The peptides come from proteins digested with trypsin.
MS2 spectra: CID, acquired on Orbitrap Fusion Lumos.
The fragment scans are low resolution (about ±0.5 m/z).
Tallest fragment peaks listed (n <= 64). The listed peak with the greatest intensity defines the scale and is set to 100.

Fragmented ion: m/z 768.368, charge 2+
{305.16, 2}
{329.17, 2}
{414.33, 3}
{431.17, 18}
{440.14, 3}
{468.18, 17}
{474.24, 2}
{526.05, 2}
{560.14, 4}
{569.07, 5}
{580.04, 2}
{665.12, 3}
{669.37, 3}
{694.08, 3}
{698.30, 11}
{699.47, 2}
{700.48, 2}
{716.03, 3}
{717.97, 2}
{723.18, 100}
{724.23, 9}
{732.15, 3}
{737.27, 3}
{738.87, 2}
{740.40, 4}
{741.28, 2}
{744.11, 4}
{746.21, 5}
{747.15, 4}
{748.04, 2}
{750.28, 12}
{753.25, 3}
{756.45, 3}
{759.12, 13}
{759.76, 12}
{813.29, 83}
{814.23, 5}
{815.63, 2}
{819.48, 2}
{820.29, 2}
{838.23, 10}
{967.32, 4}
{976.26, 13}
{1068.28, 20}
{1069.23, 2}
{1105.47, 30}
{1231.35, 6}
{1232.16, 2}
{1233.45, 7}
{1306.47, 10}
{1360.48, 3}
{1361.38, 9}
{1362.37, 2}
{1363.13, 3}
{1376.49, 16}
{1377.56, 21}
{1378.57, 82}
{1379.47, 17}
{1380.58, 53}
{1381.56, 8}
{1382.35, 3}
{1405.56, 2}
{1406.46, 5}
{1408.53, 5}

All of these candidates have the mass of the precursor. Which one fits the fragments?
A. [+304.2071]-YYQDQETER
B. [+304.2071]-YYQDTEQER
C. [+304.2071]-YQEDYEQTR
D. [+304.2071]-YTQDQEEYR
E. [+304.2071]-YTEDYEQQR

[+304.2071]-YTEDYEQQR, choice E.

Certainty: very high
Fragment ions: 431.17 = y3; 440.14 = a1; 468.18 = b1; 560.14 = y4; 698.30 = b3; 699.47 = b3 M+1; 723.18 = y5; 724.23 = y5 M+1; 759.12 = precursor-H2O^2+; 813.29 = b4; 814.23 = b4 M+1; 820.29 = y6-H2O; 838.23 = y6; 967.32 = y7; 976.26 = b5; 1068.28 = y8; 1069.23 = y8 M+1; 1105.47 = b6; 1233.45 = b7; 1361.38 = b8; 1362.37 = b8 M+1